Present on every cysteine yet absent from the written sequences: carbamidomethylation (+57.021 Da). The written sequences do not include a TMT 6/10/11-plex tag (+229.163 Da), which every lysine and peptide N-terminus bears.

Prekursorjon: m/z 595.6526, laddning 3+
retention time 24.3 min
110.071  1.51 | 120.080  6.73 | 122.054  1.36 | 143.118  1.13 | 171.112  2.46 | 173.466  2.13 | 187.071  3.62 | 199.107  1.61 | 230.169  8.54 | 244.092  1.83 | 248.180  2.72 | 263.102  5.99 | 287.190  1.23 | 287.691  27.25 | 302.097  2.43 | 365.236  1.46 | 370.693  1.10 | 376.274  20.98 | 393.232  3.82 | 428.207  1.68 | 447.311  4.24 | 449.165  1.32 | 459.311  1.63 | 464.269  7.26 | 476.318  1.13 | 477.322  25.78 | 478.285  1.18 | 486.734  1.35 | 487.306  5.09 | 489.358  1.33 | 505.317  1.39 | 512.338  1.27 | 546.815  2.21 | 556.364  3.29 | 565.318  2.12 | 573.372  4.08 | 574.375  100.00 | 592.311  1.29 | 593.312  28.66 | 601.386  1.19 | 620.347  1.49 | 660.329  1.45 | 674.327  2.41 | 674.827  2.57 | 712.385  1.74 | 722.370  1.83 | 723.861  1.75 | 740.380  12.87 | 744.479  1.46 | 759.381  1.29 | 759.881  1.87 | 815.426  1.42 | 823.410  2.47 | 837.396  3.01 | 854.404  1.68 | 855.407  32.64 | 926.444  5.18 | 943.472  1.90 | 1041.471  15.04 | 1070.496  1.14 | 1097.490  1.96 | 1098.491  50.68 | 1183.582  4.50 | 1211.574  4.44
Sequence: YAEFDADGLPTK
Conf.: 0.99
Runners-up: nothing close
Modifications: only the fixed ones; Matched intensity: 87%; Cleavages seen: 11 of 11; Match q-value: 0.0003; Source protein: cysteine--tRNA ligase (CTHT_0064250, G0SEM2); Position in protein: 860-871; Taxon: Chaetomium thermophilum; Order not shown by the fragments: none
Fragment assignments: 376.274 is y1+; 477.322 is y2+; 574.375 is y3+; 287.691 is y3++; 744.479 is y5+; 393.232 is b1+; 464.269 is b2+; 593.312 is b3+; 740.380 is b4+; 855.407 is b5+; 926.444 is b6+; 1041.471 is b7+; 1098.491 is b8+; 1211.574 is b9+; 459.311 is y2-H2O+; 556.364 is y3-H2O+; 722.370 is b4-H2O+; 837.396 is b5-H2O+; 365.236 is a1+; 565.318 is a3+; 712.385 is a4+; 1070.496 is a8+; 1183.582 is a9+; 143.118 is internal GL-CO; 171.112 is internal GL; 187.071 is internal DA; 199.107 is internal PT; 244.092 is internal ADG; 263.102 is internal FD; 302.097 is internal DAD; 449.165 is internal FDAD; 120.080 is imm(F); 230.169 is cleaved tag

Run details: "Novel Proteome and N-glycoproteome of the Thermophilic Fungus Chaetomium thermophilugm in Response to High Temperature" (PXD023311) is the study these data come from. The sample comes from Thermochaetoides thermophila. Conditions of this sample: strain: CGMCC 3.17990; material: mycelium; medium: CCM medium; time: 3 days growth; temperature: 30, 50 and 55 °C mixed in one TMT set; fraction: 11. Cleaved with trypsin. The measurements used Q Exactive Plus as the mass spectrometer and HCD for fragmentation.